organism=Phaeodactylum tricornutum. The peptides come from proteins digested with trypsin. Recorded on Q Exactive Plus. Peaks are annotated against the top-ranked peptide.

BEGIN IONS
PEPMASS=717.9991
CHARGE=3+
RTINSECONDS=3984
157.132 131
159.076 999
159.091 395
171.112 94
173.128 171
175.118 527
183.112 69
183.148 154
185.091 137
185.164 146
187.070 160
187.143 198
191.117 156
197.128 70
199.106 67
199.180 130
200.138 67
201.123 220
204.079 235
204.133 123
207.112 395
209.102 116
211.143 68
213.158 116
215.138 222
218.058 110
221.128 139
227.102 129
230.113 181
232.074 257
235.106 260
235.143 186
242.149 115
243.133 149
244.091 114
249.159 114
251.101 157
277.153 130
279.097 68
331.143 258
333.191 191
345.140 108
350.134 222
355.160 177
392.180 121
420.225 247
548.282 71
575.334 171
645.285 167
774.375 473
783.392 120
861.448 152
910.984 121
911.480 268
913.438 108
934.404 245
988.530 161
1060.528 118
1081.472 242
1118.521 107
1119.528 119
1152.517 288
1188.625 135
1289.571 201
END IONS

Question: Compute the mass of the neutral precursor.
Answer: 2150.975 Da. Working: subtract the proton mass 1.00728 from the m/z, then multiply by 3.

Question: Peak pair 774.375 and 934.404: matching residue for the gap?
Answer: For a gap of 160.029, the match is cysteine (C) with carbamidomethylation, with residue mass 160.031.

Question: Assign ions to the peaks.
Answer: 333.191 y2 +WK; 420.225 y3 +S; 548.282 y4 +Q; 774.375 y6 +PE; 934.404 y7 +C[Carbamidomethyl]; 1081.472 y8 +F; 1152.517 y9 +A; 1289.571 y10 +H; 645.285 y10^2+; 159.076 b2 +SA; 230.113 b3 +A; 345.140 b4 +D; 350.134 ADY internal; 355.160 PEQ internal; 392.180 DYL internal; 159.091 imm W

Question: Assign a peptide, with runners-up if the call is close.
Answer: SAADYLLEHAFC[Carbamidomethyl]PEQSWK - 99%

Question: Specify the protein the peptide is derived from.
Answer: SET domain-containing protein (PTTT1_LOCUS1193, A0A8J9SD01), residues 321 to 338.